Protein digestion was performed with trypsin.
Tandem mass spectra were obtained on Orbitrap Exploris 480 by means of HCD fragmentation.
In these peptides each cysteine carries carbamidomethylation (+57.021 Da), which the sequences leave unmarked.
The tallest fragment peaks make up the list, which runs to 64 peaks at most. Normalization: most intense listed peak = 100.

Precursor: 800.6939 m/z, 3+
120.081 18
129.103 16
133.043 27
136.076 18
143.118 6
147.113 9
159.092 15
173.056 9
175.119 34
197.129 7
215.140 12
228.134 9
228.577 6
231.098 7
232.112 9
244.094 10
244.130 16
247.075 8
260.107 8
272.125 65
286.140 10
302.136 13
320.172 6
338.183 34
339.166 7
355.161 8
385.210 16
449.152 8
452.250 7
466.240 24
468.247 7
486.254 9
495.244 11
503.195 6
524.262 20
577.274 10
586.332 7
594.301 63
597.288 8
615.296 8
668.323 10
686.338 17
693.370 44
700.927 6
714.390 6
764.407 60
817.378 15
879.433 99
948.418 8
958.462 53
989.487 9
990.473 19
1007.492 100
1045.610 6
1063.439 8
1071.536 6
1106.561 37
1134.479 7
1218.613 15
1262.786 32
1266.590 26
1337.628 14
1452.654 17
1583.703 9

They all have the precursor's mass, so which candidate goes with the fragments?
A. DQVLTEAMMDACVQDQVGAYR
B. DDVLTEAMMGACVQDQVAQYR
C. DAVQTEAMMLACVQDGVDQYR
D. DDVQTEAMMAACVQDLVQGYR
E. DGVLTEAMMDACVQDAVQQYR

Result: E, DGVLTEAMMDACVQDAVQQYR.

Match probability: 0.99
Assignments: {"y8": 1007.492, "y7": 879.433, "b3": 272.125, "y4": 594.301, "y6": 764.407, "y5": 693.370, "y9": 1106.561, "y1": 175.119, "y2": 338.183, "imm(C(cam))": 133.043, "y10": 1266.590, "y3": 466.240, "y8-NH3": 990.473, "imm(Y)": 136.076, "b7": 686.338, "y12": 1452.654, "b4": 385.210, "a3": 244.130, "b8": 817.378, "y11": 1337.628, "TEA internal": 302.136, "LT internal": 215.140, "y8-H2O++": 495.244, "y4-NH3": 577.274, "QD internal": 244.094, "DAV internal": 286.140, "b7-H2O": 668.323, "y13": 1583.703, "VQ internal": 228.134, "y8-H2O": 989.487, "b5": 486.254, "CV-CO internal": 232.112, "b2": 173.056, "b10": 1063.439, "b6": 615.296, "b6-H2O": 597.288, "CV internal": 260.107, "MD internal": 247.075, "b9": 948.418, "AMMD internal": 449.152, "TE internal": 231.098, "b5-H2O": 468.247, "b11": 1134.479, "LT-H2O internal": 197.129, "y2-H2O": 320.172, "CVQD internal": 503.195}